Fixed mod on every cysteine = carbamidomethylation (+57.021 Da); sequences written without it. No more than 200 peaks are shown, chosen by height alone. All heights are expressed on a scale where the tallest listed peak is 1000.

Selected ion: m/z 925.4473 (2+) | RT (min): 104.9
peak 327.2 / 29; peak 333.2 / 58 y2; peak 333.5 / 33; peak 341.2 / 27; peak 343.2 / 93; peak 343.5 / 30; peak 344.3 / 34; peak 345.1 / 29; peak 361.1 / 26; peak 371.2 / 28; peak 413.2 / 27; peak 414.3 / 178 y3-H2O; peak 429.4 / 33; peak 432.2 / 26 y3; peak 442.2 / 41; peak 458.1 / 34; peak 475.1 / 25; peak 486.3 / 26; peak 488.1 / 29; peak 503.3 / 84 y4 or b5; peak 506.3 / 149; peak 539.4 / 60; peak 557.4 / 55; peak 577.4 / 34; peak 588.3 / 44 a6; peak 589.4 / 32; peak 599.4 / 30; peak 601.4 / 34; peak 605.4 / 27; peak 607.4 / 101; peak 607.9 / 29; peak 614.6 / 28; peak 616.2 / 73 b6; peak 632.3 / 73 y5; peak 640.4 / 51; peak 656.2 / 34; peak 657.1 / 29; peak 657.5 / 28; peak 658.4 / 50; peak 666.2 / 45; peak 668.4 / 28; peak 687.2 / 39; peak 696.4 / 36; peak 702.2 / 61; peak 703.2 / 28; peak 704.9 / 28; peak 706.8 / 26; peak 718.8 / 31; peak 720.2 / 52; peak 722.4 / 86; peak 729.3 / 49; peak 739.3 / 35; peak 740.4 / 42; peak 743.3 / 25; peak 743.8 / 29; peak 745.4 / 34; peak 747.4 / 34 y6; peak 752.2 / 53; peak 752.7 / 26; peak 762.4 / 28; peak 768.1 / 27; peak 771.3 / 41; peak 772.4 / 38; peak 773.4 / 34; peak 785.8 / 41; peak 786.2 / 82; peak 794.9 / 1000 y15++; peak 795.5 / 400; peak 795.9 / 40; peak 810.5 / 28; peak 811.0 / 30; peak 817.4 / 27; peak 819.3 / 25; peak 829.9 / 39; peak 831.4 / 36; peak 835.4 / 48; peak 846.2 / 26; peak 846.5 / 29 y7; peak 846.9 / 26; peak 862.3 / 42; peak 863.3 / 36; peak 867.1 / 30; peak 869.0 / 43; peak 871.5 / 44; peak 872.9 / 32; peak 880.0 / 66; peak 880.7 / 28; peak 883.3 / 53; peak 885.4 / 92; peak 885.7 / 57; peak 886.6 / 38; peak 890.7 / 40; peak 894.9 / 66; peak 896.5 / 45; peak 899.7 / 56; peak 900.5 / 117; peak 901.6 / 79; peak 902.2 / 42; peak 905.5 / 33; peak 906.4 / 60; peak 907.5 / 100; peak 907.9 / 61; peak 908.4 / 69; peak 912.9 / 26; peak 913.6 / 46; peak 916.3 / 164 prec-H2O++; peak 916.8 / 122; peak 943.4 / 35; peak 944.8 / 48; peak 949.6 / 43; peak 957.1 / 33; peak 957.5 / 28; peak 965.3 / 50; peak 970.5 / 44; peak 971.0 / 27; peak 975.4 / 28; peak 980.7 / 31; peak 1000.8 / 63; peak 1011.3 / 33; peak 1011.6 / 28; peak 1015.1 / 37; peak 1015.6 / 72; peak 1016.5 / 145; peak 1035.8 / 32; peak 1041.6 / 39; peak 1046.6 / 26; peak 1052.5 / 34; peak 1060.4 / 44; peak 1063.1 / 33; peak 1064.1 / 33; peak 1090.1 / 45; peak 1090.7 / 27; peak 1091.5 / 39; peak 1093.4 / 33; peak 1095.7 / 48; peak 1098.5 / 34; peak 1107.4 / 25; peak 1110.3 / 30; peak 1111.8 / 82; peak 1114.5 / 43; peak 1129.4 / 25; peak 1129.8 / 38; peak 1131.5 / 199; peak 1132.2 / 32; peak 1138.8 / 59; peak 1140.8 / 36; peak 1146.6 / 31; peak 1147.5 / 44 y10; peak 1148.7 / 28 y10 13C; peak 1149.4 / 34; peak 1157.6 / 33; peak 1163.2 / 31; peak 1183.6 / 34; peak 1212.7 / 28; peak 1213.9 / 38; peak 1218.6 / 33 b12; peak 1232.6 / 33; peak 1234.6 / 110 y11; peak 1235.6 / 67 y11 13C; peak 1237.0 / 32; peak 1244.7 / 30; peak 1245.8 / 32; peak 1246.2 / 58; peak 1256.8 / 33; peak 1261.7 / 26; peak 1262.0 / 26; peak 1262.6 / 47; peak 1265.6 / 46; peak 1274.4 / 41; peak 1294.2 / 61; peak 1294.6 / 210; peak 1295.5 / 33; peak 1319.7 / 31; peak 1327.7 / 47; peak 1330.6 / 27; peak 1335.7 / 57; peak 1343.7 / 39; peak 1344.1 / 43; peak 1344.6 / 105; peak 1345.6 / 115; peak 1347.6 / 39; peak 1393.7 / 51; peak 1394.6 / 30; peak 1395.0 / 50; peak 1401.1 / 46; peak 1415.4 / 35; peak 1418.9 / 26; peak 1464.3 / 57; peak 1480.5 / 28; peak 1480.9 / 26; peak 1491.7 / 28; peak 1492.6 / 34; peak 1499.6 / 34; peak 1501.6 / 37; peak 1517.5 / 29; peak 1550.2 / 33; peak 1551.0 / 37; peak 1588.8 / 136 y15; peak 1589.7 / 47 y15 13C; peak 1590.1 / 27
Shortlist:
1. NFPGSLSSDVVDEAVWK (0.99)
Mods: none
Formula: C83H124N20O28
Theoretical neutral mass: 1848.8894 Da
Error: -5.0 ppm
Intensity explained: 21%
Bonds covered: 8 of 16
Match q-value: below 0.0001
Species: Prymnesium parvum
Order not fixed by the main ion series: N1-F2, P3-L6, S8-V10, E13-A14, W16-K17

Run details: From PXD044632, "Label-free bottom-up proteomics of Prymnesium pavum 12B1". Source species: Prymnesium parvum. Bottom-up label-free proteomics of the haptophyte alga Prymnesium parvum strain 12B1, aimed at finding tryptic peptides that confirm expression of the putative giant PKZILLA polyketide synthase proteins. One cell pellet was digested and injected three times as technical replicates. The sample: strain: 12B1; material: lyophilized cell pellet; extract: tryptic peptides (urea/SDS lysate). Proteolysis was carried out with trypsin. Note that the data were acquired on Orbitrap Fusion with CID fragmentation. Fragment masses are of low resolution, good to about 0.5 m/z.